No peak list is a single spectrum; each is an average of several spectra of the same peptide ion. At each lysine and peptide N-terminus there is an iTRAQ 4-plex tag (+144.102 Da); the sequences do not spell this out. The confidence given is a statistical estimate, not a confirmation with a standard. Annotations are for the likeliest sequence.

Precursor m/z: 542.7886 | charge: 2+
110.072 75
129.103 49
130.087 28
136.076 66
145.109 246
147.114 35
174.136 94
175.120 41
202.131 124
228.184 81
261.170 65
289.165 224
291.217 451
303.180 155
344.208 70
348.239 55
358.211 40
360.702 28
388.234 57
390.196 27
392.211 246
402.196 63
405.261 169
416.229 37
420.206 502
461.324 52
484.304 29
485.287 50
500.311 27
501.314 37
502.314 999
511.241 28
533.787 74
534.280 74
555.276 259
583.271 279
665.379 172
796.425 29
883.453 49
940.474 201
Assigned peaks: y1 +K 291.217 | y2 +N 405.261 | y3 +P 502.314 | y4 +Y 665.379 | y5 +M 796.425 | y6 +S 883.453 | b1 +G 202.131 | b2 +S 289.165 | b3 +M 420.206 | b4 +Y 583.271 | y2-17 388.234 | y3-18 484.304 | y3-17 485.287 | y5-17^2 390.196 | b3-18 402.196 | a1 174.136 | a2 261.170 | a3 392.211 | a4 555.276 | p-18^2 533.787 | p-17^2 534.280 | imm Y 136.076 | cleaved tag 145.109
Top hit: GSMYPNK
How sure: high
Other candidates: none in contention
Chemical formula: C42[13C]6H77N11[15N]2O13S
Matched intensity: 81%
From protein: Leucine aminopeptidase (LAP, Q8IL11)
Organism: Plasmodium falciparum

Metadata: The biological source of the sample is Plasmodium falciparum. Fragmentation method: HCD.